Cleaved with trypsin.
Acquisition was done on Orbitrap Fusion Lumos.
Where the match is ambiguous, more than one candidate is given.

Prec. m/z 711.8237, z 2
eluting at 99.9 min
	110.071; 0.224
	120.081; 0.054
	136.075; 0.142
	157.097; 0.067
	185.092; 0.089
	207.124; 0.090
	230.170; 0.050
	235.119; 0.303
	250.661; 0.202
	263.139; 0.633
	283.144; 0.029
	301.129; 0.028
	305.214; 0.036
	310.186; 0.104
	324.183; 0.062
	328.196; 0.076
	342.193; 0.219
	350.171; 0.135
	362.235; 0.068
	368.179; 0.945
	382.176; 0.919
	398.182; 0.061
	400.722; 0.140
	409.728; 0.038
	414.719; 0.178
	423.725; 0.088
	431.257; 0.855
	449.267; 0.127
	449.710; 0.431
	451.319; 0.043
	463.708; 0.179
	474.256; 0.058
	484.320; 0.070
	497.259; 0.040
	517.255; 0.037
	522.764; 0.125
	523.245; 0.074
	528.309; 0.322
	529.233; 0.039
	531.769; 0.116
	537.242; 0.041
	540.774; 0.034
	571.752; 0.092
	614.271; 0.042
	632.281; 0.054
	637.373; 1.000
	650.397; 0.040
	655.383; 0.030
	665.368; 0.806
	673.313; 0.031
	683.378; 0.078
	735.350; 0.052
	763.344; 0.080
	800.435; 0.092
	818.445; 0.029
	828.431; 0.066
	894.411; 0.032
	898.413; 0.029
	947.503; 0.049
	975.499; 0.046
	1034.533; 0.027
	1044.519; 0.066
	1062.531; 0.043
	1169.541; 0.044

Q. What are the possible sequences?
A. (tmtpro)-GS(ph)PHYFSPF
Confidence: very strong, 99%
Other possibilities: nothing close

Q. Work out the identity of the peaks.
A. 382.176 b(4)++, 431.257 b(2)-H3PO4, 665.368 b(4)-H3PO4, 263.139 y(2), 528.309 b(3)-H3PO4, 235.119 internal PH, 110.071 H immonium, 463.708 b(5)++, 414.719 b(5)-H3PO4++, 136.075 Y immonium, 350.171 y(3), 531.769 b(7)-H3PO4++, 571.752 b(7)-H2O++, 207.124 internal PH-CO, 185.092 internal SP, 763.344 b(4), 362.235 b(1), 157.097 internal SP-CO, 828.431 b(5)-H3PO4, 398.182 internal PHY, 120.081 F immonium, 632.281 internal PHYFS, 735.350 a(4), 975.499 b(6)-H3PO4, 1062.531 b(7)-H3PO4, 537.242 b(6)++, 529.233 b(2), 305.214 cleaved tag, 894.411 y(7), 301.129 internal HY